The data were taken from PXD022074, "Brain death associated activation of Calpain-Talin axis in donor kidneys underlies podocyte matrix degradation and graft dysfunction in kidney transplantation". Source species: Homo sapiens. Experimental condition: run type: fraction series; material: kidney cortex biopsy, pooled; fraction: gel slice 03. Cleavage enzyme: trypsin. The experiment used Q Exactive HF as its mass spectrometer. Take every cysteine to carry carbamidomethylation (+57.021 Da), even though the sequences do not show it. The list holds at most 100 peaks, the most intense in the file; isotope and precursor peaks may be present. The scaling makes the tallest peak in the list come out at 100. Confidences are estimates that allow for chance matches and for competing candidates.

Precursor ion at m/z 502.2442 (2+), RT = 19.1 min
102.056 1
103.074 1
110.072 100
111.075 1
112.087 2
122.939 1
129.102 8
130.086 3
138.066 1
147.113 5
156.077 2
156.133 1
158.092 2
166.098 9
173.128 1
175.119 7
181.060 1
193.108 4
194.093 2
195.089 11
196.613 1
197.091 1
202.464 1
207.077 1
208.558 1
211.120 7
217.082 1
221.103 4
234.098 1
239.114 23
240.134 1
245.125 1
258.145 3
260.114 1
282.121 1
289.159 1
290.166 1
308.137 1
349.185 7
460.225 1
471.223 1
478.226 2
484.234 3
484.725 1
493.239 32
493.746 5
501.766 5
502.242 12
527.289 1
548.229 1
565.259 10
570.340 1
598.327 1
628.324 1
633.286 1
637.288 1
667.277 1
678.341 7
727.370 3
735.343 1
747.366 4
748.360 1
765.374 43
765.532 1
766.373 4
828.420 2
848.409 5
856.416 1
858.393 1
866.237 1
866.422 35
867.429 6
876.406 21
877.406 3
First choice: HTSISESSR
Chance of being right: 99%
Other candidates: nothing close
Modified residues: none | Chemical formula: C39H66N14O17 | Mass error: +0.8 ppm | Backbone bonds with an ion: 7 of 8 | Order not fixed by the main ion series: none
Annotation: 102.056 imm E, 110.072 imm H, 111.075 imm H 13C, 112.087 imm R-NH3, 158.092 y1-NH3, 175.119 y1, 211.120 a2, 217.082 internal-SE, 221.103 b2-H2O, 239.114 b2, 245.125 y2-NH3, 308.137 b3-H2O, 349.185 y3, 478.226 y4, 493.239 prec-H2O++, 502.242 prec++, 548.229 y5-NH3, 565.259 y5, 637.288 b6-H2O, 678.341 y6, 747.366 y7-H2O, 765.374 y7, 766.373 y7 13C, 848.409 y8-H2O, 866.422 y8, 867.429 y8 13C